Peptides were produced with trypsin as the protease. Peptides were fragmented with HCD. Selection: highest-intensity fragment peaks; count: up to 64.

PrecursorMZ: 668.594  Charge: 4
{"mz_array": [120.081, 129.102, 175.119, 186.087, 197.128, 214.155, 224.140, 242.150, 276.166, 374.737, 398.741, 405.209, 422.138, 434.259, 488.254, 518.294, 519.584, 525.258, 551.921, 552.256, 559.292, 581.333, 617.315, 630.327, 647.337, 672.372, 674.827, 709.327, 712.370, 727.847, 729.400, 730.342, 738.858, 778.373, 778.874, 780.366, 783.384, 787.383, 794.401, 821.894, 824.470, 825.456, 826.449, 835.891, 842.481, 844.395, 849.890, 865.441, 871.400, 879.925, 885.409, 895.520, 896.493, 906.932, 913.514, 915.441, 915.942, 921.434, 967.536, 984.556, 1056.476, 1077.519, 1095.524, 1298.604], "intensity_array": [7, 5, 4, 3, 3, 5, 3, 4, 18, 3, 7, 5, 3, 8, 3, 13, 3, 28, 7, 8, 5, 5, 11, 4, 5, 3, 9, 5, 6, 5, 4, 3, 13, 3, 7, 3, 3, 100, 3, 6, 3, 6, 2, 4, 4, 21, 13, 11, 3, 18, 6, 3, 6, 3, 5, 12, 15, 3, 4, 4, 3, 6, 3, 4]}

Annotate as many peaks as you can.
175.119 y1 +R, 276.166 y2 +T, 405.209 y3 +E, 518.294 y4 +L, 647.337 y5 +E, 794.401 y6 +F, 865.441 y7 +A, 1077.519 y9 +PD, 617.315 y10^2 +R, 674.827 y11^2 +D, 738.858 y12^2 +Q, 787.383 y13^2 +P, 525.258 y13^3, 879.925 y15^2 +AN, 915.441 y16^2 +A, 730.342 y19^3 +DML, 242.150 b2 +QL, 729.400 b6, 842.481 b7 +L, 913.514 b8 +A, 984.556 b9 +A, 778.373 y13-18^2, 778.874 y13-17^2, 835.891 y14-17^2, 906.932 y16-17^2, 224.140 b2-18, 581.333 b5-17, 712.370 b6-17, 824.470 b7-18, 825.456 b7-17, 896.493 b8-17, 967.536 b9-17, 214.155 a2, 186.087 AN internal, 488.254 LKDM internal, 709.327 PQDRPD internal, 120.081 immonium F, 915.942 y16^2+i

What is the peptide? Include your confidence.
QLLKDMLAANPQDRPDAFELETR (prob. 99%)